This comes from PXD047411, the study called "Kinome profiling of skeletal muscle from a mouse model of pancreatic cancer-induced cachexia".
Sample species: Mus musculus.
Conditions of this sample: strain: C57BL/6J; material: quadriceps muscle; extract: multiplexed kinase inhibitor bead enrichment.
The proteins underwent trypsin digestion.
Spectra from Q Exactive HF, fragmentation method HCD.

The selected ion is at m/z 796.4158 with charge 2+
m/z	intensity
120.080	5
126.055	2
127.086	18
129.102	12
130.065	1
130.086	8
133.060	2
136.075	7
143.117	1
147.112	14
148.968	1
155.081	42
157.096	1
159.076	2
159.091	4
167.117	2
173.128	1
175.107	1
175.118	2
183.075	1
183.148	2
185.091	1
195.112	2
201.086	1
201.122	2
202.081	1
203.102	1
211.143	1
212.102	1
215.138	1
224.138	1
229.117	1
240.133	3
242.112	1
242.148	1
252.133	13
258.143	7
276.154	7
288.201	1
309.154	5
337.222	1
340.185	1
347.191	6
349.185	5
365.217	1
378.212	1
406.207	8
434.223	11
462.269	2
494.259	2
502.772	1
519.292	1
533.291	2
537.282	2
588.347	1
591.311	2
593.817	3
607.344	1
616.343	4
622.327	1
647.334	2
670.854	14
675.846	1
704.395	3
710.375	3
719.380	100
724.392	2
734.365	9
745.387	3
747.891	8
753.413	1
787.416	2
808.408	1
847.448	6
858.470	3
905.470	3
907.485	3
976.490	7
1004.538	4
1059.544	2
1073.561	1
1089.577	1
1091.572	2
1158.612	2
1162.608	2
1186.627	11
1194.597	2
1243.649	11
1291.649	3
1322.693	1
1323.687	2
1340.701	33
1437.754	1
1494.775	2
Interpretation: PGPPGPIEISNVSAEK [0.99]
Modifications: none
Formula: C70H114N18O24
Precursor mass error: -5.2 ppm
Cleavages seen: 15 of 15
Protein match: Titin (Ttn, A2ASS6)
Residues: 22262-22277
Observed mass: 1590.817 Da
Termini: one end was not made by the enzyme
Residues whose order the peaks leave open: none
Fragment ions: a2 127.086, y1-H2O 129.102, y1-NH3 130.086, y1 147.112, b2 155.081, internal SA 159.076, internal PP-CO 167.117, internal IS-CO 173.128, internal AE-H2O 183.075, internal PI-CO 183.148, internal PP 195.112, internal AE 201.086, internal IS 201.122, internal SN 202.081, internal PI 211.143, a3 224.138, b3 252.133, y2-H2O 258.143, y2 276.154, internal GPPG 309.154, internal PIE 340.185, y3 347.191, b4 349.185, internal PGPI 365.217, a5 378.212, b5 406.207, y4 434.223, internal PPGPI 462.269, internal PGPIE 494.259, y5 533.291, a7 588.347, internal PPGPIE 591.311, y11^2 593.817, internal PGPIEI 607.344, b7 616.343, y12^2 622.327, y6 647.334, y13^2 670.854, y14-H2O^2 710.375, y14^2 719.380, y7 734.365, b8 745.387, y15^2 747.891, p-H2O^2 787.416, y8 847.448, b9 858.470, y9 976.490, b11 1059.544, y10 1089.577, b12 1158.612, y11 1186.627, y12 1243.649, y13-H2O 1322.693, y13-H2O+i 1323.687, y13 1340.701, y14 1437.754, y15 1494.775